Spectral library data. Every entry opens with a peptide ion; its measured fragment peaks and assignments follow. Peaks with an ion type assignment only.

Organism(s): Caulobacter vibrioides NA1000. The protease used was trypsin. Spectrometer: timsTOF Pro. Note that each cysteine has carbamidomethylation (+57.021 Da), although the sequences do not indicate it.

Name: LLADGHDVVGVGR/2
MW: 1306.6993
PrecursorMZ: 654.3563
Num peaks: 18
388.229 3 y4
409.183 2 GHDV internal
413.239 2 b4
419.731 2 y8 2+
487.297 7 y5
497.248 2 y10-NH3 2+
586.368 10 y6
701.392 19 y7
722.354 4 b7
803.415 2 b8-H2O
821.413 3 b8
838.455 9 y8
895.475 13 y9
920.476 2 b9
1010.504 14 y10
1081.536 48 y11
1194.622 13 y12
1307.700 100 prec
Estimated probability: 99%